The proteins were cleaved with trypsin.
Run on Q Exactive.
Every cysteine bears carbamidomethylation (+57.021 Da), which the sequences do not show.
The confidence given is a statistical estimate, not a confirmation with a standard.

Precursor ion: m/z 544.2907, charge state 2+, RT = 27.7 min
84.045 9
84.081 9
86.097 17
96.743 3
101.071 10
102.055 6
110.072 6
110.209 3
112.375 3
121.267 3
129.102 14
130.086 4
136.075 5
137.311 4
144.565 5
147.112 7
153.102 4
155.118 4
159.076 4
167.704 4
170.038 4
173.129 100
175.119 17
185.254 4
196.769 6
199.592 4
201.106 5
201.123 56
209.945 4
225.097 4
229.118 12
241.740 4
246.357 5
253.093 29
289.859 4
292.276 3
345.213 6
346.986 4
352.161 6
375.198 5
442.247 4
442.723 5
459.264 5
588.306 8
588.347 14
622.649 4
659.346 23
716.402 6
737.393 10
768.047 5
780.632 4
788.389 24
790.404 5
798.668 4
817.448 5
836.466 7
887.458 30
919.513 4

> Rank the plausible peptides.
1. TVVEANVAER: firm

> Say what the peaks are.
mz,ion
84.045,imm(E-H2O)
102.055,imm(E)
173.129,a2
175.119,y1
201.123,b2
229.118,int VE
375.198,y3
588.306,y5
659.346,y6
788.389,y7
887.458,y8

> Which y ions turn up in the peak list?
y1, y3, y5, y6, y7 and y8.

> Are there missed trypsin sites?
The peptide contains none.

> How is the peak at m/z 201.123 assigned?
You are looking at b2 at m/z 201.123, which corresponds to the first 2 residues (TV), charge 1+.